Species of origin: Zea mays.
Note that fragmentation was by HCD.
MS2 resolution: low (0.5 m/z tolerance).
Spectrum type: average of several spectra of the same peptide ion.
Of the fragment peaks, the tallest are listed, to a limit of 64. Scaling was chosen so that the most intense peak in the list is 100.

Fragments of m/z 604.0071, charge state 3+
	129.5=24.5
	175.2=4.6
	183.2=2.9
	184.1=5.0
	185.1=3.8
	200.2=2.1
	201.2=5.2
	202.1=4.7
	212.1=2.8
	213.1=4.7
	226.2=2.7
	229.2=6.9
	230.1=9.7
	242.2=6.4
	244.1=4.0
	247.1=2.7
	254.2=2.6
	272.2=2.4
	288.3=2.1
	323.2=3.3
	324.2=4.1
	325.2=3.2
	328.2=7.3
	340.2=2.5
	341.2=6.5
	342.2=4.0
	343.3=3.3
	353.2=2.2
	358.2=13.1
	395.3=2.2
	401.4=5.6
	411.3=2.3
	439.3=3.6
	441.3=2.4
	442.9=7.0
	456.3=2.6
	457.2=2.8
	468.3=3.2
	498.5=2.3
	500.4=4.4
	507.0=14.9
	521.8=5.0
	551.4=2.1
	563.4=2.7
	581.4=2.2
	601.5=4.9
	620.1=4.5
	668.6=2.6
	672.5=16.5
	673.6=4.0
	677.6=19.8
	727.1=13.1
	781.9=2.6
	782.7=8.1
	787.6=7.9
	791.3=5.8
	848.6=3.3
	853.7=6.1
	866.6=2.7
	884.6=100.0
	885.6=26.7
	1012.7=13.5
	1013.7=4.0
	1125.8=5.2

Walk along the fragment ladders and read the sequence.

The precursor sits at m/z 604.0071 with charge 3+, so the neutral mass is 1808.999 Da.

y ladder (C-terminus first), start = water + proton (19.018):
y1 175.2: +156.2 = R
y2 288.3: +113.1 = L/I
y3 401.4: +113.1 = L/I
y4 500.4: +99.0 = V
y5 601.5: +101.1 = T
y6 672.5: +71.0 = A
y7 787.6: +115.1 = D
y8 884.6: +97.0 = P
y9 1012.7: +128.1 = K/Q
y10 1125.8: +113.1 = L/I
From: last y ion; to: whole peptide (MH+); difference: 684.2 = a stretch of undetermined residues

b series, reading in from the N-terminus, initial value a proton (1.007):
b2 230.1: +229.1 = a gap that fits D + N, or K/Q + T (order open)
b3 358.2: +128.1 = K/Q
b4 457.2: +99.0 = V

The complement of y 1125.8 lies 228.0 from b 457.2: a gap that fits D + L/I, or E + V, or M + P, or N + N (order open)

Combined: [229.1 Da](K/Q)V[228.0 Da]L(K/Q)PDATVLLR. These steps give only the mass of each gap. Any L could be I.

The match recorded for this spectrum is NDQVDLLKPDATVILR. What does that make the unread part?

ND accounts for the 229.1 gap (calc. 229.070).
DL accounts for the 228.0 gap (calc. 228.111).
Whole peptide: calculated 1809.000 Da, measured 1808.999.

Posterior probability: 99%
Peak assignments:
ion	m/z
y(8)	884.6
y(8) M+1	885.6
y(12)++	677.6
y(6)	672.5
y(9)++	507.0
y(9)	1012.7
b(3)	358.2
y(13)++	727.1
b(2)	230.1
y(7)	787.6
y(8)++	442.9
b(3)-NH3	341.2
y(3)	401.4
y(10)	1125.8
y(3)++	201.2
y(5)	601.5
b(2)-NH3	213.1
y(1)	175.2
y(11)++	620.1
y(4)	500.4
y(9) M+1	1013.7
y(6) M+1	673.6
b(4)-H2O	439.3
y(15)++	848.6
b(4)	457.2
b(2)-H2O	212.1
y(8)-H2O	866.6
b(3)-H2O	340.2
y(2)	288.3